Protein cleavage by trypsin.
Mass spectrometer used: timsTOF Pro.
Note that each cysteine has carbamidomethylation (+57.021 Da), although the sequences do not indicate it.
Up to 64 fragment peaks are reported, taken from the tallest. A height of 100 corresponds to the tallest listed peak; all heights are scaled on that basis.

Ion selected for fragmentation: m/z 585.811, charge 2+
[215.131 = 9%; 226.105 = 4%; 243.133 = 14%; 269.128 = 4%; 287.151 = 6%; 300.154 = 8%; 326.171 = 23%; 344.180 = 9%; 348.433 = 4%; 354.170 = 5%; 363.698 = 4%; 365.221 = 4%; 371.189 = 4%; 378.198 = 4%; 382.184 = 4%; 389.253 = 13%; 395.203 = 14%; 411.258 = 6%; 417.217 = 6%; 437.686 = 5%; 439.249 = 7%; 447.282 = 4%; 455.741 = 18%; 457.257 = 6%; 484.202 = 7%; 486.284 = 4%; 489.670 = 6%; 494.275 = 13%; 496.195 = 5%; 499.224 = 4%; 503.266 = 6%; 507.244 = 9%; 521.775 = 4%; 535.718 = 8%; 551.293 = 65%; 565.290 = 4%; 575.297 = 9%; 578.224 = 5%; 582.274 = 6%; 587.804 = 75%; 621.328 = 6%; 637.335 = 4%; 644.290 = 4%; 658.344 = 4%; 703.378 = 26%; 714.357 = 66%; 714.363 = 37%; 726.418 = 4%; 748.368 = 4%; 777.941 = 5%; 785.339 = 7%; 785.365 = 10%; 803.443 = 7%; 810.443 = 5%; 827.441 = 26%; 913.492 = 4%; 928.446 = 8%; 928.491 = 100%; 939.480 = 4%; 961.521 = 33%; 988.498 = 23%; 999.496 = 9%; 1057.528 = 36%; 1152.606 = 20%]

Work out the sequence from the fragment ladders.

The precursor sits at m/z 585.811 with charge 2+, so the neutral mass is 1169.607 Da.

y fragments, read from the C-terminus, starting with one water and one proton (19.018):
y 395.203: +376.185 = an unresolved gap
y 494.275: +99.072 = V
y 551.293: +57.018 = G
y 714.357: +163.064 = Y
y 827.441: +113.084 = L/I
y 928.491: +101.050 = T
y 1057.528: +129.037 = E
From the end of the y ladder to the whole peptide (MH+): 113.09 = L/I

b series, read from the N-terminus, starting from a proton (1.007):
b2 243.133: +242.126 = a gap that may be E + L/I, or K + N (this step gives no order)
b3 344.180: +101.047 = T

From these steps alone: LETLYGV[376.185 Da]. Read L as L or I.

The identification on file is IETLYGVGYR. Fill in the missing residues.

The gap of 376.185 is GYR, calculated 376.186.
The whole peptide comes to 1169.608 Da, against 1169.607 measured.

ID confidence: 0.99
Peak identities: y3 = 395.20 | y4 = 494.28 | y5 = 551.29 | y6 = 714.36 | y7 = 827.44 | y8 = 928.49 | y9 = 1057.53 | b2 = 243.13 | b3 = 344.18 | y8-H2O++ = 455.74 | b3-H2O = 326.17 | b4-H2O = 439.25 | internal ETLY = 507.24